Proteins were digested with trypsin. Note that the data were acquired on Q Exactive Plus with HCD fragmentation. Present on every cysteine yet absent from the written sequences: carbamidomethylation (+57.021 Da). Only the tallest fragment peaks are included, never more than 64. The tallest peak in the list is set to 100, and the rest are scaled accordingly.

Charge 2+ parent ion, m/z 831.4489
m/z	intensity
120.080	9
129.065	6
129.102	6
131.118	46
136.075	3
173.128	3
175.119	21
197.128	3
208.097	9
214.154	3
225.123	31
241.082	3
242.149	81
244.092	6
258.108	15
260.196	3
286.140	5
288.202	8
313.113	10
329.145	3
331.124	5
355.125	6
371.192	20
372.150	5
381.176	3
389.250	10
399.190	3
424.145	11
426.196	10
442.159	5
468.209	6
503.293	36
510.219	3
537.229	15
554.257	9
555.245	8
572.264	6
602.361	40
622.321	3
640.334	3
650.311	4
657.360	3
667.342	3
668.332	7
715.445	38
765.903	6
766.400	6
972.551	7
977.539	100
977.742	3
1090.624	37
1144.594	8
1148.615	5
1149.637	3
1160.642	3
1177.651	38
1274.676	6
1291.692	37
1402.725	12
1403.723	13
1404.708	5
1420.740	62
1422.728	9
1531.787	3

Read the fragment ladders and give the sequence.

The precursor has m/z 831.4489 and charge 2+, which gives a neutral mass of 1660.883 Da.

The y series goes from the C-terminus, and its starting value is water plus a proton (19.018):
y1 175.119: +156.101 = R
y2 288.202: +113.083 = L/I
y3 389.250: +101.048 = T
y4 503.293: +114.043 = N
y5 602.361: +99.068 = V
y6 715.445: +113.084 = L/I
y8 977.539: +262.094 = maybe D + F, or M + M; order not shown
y9 1090.624: +113.085 = L/I
y10 1177.651: +87.027 = S
y11 1291.692: +114.041 = N
y12 1420.740: +129.048 = E
From: last y ion; to: whole peptide (MH+); difference: 241.15 = maybe L/I + Q; order not shown

Beginning at a proton (1.007), read the b ions from the N-terminus:
b2 242.149: +241.142 = maybe L/I + Q; order not shown
b3 371.192: +129.043 = E
b5 572.264: +201.072 = maybe N + S; order not shown

The steps fix (241.142 Da)ENSL(262.094 Da)LVNTLR, where a mass stands for residues that they leave open. Each L may be isoleucine.

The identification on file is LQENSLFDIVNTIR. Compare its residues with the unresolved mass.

The gap of 241.142 is LQ, calculated 241.143.
The gap of 262.094 is FD, calculated 262.095.
Total: 1660.878 Da calculated, 1660.883 Da from the precursor.

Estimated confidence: firm, 99%
Peak assignments:
- imm F, 120.080
- y1, 175.119
- a2, 214.154
- b2-NH3, 225.123
- b2, 242.149
- internal EN, 244.092
- internal QE, 258.108
- y2, 288.202
- internal ENS-H2O, 313.113
- internal ENS, 331.124
- b3, 371.192
- internal QEN, 372.150
- y3, 389.250
- b4-NH3, 468.209
- y4, 503.293
- b5-H2O, 554.257
- b5-NH3, 555.245
- b5, 572.264
- y5, 602.361
- b6-H2O, 667.342
- y6, 715.445
- y13-H2O^2, 765.903
- y13-H2O^2 isotope, 766.400
- y8, 977.539
- y9, 1090.624
- y10, 1177.651
- y11-NH3, 1274.676
- y11, 1291.692
- y12-H2O, 1402.725
- y12-NH3, 1403.723
- y12, 1420.740